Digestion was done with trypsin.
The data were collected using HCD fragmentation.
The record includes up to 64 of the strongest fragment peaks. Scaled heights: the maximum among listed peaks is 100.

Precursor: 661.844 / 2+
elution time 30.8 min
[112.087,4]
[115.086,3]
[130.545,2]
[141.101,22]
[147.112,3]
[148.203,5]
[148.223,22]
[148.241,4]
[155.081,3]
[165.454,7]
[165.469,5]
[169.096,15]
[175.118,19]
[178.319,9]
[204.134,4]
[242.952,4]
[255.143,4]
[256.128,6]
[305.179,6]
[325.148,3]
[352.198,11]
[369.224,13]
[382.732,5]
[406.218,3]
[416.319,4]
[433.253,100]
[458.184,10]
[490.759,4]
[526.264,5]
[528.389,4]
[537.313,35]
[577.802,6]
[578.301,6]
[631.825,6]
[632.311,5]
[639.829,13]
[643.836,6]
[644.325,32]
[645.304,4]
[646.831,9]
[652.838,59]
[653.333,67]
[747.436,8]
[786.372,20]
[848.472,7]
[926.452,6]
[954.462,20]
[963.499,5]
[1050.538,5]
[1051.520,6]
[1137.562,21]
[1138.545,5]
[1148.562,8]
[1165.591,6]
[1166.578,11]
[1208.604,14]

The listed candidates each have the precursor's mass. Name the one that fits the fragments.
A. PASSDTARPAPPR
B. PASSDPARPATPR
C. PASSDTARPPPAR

(A)
Matches (b and y ions) = 15 for A, 10 for B and 11 for C.

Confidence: 99%
Labelled peaks:
175.118	y1
369.224	y3
537.313	y5
382.732	y7++
433.253	y8++
490.759	y9++
577.802	y11++
169.096	b2
256.128	b3
458.184	b5
786.372	b8
954.462	b10
1051.520	b11
526.264	b11++
1148.562	b12
255.143	y2-NH3
352.198	y3-NH3
747.436	y7-NH3
848.472	y8-NH3
963.499	y9-NH3
1050.538	y10-NH3
1137.562	y11-NH3
1208.604	y12-NH3
325.148	b4-H2O
141.101	a2
652.838	p-H2O++
653.333	p-NH3++
112.087	immonium R-NH3
578.301	y11++ iso1